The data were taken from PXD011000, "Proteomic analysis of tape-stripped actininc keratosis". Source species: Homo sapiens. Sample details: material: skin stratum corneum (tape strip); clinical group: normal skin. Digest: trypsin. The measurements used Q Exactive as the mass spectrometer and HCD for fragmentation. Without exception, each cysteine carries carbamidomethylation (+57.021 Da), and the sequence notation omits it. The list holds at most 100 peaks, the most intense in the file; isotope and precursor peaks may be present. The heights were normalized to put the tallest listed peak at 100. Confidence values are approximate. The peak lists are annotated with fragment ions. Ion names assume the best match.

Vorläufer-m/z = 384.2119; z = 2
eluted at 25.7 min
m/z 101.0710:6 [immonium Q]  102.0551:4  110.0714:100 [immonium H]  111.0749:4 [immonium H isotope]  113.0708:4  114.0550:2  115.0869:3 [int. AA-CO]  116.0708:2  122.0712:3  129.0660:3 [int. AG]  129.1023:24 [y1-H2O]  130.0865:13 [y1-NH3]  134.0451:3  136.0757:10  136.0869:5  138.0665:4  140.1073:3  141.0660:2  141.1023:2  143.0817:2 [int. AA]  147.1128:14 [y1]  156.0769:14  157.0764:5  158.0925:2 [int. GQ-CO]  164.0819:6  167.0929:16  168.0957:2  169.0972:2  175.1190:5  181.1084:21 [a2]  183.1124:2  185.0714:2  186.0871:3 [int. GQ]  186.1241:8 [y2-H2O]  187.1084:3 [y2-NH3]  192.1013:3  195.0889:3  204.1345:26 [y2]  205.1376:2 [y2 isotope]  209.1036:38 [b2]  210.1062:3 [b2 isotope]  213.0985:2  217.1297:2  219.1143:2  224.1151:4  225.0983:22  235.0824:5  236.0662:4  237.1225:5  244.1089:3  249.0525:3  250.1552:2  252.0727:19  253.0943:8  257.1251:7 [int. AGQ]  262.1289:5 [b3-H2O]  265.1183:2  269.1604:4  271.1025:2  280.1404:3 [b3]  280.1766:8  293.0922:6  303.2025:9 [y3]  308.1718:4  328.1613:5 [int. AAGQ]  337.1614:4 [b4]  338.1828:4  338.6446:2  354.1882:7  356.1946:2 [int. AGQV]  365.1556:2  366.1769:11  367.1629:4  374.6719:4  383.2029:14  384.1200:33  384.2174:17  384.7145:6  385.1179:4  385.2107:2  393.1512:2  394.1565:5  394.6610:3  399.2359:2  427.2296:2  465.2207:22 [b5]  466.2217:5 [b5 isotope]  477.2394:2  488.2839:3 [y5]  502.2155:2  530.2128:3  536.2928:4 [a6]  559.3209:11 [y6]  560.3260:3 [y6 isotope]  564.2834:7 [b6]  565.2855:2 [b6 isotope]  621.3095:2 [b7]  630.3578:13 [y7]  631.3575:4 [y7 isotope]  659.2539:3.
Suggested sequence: HAAGQVGK
Confidence: 99%
Chemical formula: C32H54N12O10 | Backbone bonds with an ion: 7 of 7 | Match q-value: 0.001 | From protein: Suprabasin (SBSN, Q6UWP8) | Protein positions: 230-237 | Peptide ends: one end was not made by the enzyme | Residues the ladder does not order: none